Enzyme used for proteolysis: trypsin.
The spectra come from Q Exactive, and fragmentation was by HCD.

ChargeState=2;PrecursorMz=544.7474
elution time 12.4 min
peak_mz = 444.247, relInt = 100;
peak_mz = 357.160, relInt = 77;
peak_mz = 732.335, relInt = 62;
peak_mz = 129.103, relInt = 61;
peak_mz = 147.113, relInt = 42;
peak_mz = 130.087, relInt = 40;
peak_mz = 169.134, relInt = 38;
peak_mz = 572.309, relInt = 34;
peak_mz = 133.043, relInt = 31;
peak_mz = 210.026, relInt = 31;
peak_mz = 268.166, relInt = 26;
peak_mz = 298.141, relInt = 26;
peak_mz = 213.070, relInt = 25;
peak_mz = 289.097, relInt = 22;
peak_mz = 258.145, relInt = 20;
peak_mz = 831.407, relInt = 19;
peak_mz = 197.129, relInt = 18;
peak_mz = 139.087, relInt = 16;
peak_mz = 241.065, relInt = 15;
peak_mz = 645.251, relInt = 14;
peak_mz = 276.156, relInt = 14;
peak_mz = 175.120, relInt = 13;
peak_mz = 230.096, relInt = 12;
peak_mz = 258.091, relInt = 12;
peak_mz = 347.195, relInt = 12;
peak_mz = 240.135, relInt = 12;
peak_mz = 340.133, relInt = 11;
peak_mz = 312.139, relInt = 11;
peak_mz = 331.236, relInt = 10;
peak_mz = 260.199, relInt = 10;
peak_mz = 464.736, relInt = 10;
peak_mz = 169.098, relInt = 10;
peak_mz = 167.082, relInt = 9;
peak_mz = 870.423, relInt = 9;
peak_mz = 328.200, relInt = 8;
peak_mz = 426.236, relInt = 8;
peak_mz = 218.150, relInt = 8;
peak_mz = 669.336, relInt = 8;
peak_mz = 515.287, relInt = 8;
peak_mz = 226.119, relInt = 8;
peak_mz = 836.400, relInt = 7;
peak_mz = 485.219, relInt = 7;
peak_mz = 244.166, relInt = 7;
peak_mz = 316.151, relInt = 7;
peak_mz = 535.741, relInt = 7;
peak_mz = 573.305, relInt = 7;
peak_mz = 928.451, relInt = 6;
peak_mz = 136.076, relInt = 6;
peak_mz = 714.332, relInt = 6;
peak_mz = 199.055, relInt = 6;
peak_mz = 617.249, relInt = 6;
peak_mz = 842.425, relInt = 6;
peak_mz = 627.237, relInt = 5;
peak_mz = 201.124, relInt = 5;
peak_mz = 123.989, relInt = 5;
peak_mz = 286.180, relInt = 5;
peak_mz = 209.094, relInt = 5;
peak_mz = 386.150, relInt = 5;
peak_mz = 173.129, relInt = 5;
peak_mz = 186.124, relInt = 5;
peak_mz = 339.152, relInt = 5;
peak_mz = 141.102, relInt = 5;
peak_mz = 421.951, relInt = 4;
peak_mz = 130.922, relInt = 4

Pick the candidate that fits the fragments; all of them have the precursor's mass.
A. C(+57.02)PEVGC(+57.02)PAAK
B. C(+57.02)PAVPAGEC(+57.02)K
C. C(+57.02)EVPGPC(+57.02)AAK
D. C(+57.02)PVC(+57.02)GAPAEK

Result: D, C(+57.02)PVC(+57.02)GAPAEK. Ion matches (b and y): 6 for A, 5 for B, 4 for C and 14 for D.

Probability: 0.99
Fragment assignments:
129.103  y1-H2O
130.087  y1-NH3
133.043  a1
141.102  internal AP-CO
147.113  y1
169.098  internal AP
169.134  internal PV-CO
197.129  internal PV
226.119  internal GAP
230.096  a2
240.135  internal APA
258.091  b2
258.145  y5²⁺
276.156  y2
289.097  internal C(+57.02)GA
298.141  internal PAE
339.152  b3-H2O
347.195  y3
357.160  b3
386.150  internal C(+57.02)GAP
426.236  y4-H2O
444.247  y4
464.736  y9²⁺
485.219  internal PVC(+57.02)GA
515.287  y5
535.741  parent-H2O²⁺
572.309  y6
627.237  b6-H2O
645.251  b6
714.332  y7-H2O
732.335  y7
831.407  y8
928.451  y9